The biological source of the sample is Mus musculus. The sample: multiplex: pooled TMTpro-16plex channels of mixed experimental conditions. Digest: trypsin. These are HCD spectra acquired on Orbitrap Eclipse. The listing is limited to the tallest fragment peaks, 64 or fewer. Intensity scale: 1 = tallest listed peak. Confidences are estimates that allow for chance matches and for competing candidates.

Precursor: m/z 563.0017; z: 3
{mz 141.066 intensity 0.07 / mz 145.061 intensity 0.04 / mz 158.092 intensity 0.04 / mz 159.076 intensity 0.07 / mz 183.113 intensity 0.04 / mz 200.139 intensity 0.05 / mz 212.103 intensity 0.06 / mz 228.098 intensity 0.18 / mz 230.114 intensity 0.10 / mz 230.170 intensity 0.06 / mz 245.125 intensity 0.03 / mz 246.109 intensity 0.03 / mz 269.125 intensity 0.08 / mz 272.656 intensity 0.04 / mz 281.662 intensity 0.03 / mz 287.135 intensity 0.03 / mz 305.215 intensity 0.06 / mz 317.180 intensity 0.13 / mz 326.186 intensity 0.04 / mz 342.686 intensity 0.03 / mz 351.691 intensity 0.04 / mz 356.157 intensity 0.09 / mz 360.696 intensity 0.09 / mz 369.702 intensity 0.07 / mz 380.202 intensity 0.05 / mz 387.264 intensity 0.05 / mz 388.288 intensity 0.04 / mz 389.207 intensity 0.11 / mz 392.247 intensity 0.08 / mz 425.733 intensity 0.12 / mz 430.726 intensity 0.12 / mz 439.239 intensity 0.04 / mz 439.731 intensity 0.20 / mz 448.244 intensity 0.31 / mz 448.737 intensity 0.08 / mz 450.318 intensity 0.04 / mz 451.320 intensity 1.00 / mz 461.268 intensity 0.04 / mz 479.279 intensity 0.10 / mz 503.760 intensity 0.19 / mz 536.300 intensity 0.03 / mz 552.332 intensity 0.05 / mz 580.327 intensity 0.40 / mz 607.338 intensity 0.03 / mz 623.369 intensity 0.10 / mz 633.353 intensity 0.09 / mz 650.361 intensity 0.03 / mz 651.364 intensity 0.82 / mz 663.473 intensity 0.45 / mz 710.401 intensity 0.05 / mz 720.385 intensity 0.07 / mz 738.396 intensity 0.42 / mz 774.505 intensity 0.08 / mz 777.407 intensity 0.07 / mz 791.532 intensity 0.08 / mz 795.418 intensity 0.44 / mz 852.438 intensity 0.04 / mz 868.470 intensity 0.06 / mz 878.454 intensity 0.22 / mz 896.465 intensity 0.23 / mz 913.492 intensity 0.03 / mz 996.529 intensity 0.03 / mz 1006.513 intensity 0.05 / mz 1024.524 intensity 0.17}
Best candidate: [+304.2071]-SSTASGTQVLK[+304.2071]
Estimated probability: 99%
Elemental formula: C60[13C]14H129N15[15N]4O24
Calculated monoisotopic mass: 1685.9809 Da
Precursor error: +1.4 ppm
Bond coverage: 9 of 10
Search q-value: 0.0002
Protein: Integrin alpha-5 (Itga5, P11688)
Taxon: Mus musculus
Residues the ladder does not order: V9-L10
Peak assignments: 451.320: y1; 663.473: y3; 791.532: y4; 392.247: b1; 479.279: b2; 580.327: b3; 651.364: b4; 738.396: b5; 795.418: b6; 896.465: b7; 1024.524: b8; 774.505: y4-NH3; 461.268: b2-H2O; 633.353: b4-H2O; 720.385: b5-H2O; 777.407: b6-H2O; 878.454: b7-H2O; 1006.513: b8-H2O; 552.332: a3; 623.369: a4; 710.401: a5; 868.470: a7; 996.529: a8; 141.066: internal AS-H2O; 145.061: internal SG; 159.076: internal AS; 212.103: internal TQ-H2O; 228.098: internal SGT-H2O; 230.114: internal TQ; 246.109: internal SGT; 269.125: internal GTQ-H2O; 287.135: internal GTQ; 305.215: cleaved tag